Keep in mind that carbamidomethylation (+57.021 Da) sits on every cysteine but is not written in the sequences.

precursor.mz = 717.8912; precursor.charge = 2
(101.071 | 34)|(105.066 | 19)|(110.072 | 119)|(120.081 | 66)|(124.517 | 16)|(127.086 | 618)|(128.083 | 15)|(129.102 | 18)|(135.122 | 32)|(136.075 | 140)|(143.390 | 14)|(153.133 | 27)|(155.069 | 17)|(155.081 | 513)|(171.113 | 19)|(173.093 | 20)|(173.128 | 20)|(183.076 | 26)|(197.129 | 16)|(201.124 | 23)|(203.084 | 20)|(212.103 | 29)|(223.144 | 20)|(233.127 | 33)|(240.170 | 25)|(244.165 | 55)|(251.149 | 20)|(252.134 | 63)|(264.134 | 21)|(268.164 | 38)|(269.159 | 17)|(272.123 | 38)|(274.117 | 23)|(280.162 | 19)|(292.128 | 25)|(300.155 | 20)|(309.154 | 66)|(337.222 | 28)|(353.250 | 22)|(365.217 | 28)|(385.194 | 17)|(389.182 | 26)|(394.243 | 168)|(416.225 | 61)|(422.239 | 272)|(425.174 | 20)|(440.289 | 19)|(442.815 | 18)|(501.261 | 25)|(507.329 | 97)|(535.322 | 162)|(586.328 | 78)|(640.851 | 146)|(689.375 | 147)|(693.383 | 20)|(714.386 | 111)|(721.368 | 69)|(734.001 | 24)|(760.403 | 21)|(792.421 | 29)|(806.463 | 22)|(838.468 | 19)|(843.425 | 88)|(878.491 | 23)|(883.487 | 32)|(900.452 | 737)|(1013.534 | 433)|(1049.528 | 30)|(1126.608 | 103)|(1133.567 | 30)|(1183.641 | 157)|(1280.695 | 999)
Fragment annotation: 416.225 is y4, 586.328 is y6 +GI, 714.386 is y7 +Q, 843.425 is y8 +E, 900.452 is y9 +G, 1013.534 is y10 +I, 1126.608 is y11 +L, 1183.641 is y12 +G, 1280.695 is y13 +P, 640.851 is y13++, 689.375 is y14++ +P, 155.081 is b2 +GP, 252.134 is b3 +P, 309.154 is b4 +G, 422.239 is b5 +L, 535.322 is b6 +I, 127.086 is a2, 394.243 is a5, 507.329 is a6, 171.113 is int(GL), 173.128 is int(IS-CO), 201.124 is int(IS), 268.164 is int(PGL), 300.155 is int(IGE), 365.217 is int(PPGL), 101.071 is imm(Q)
Likeliest peptide: GPPGLIGEQGISGPR (99%)
Theoretical neutral mass: 1433.7627 Da | Explained intensity: 79% | Cleavages seen: 10 of 14 | Protein: Collagen alpha-3(VI) chain (COL6A3, P12111) | Location: 2237-2251 | Organism: Homo sapiens | Order not shown by the fragments: G10-I11, S12-R15

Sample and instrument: Biological source: Homo sapiens. Sample conditions: strain: HCA2-hTert; material: primary fibroblasts; genotype: ATG7 knockout; treatment: heavy SILAC labeling (13C6 Arg, 13C6 Lys); time: 6 days of labeling; medium: SILAC MEM with 15% dialyzed FBS; setting: confluent quiescent culture. The fragmentation method was HCD.